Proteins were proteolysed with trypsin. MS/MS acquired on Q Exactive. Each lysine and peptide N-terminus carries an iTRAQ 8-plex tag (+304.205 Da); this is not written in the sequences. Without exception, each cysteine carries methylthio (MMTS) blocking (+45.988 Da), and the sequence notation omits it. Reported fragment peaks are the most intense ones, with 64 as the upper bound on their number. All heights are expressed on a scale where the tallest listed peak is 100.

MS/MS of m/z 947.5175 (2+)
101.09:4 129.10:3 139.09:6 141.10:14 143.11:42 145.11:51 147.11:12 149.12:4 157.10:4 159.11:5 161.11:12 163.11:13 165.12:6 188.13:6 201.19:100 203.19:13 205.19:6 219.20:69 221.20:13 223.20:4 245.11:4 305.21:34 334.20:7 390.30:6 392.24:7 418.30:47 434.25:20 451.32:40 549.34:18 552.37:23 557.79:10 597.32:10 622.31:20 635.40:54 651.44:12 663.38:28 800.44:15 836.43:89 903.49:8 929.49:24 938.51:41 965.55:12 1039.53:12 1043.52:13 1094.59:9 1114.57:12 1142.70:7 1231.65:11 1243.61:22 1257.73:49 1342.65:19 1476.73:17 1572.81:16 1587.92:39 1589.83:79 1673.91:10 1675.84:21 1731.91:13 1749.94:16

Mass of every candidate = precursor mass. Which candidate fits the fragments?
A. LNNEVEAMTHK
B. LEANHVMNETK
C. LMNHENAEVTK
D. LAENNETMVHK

Select C (LMNHENAEVTK).

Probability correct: 0.99
Labelled peaks: {"451.32": "y(1)", "552.37": "y(2)", "651.44": "y(3)", "965.55": "y(6)", "1094.59": "y(7)", "1231.65": "y(8)", "1476.73": "y(10)", "418.30": "b(1)", "549.34": "b(2)", "663.38": "b(3)", "800.44": "b(4)", "929.49": "b(5)", "1043.52": "b(6)", "1114.57": "b(7)", "557.79": "b(7) 2+", "1243.61": "b(8)", "622.31": "b(8) 2+", "1342.65": "b(9)", "390.30": "a(1)", "938.51": "parent-H2O 2+", "305.21": "tag ion"}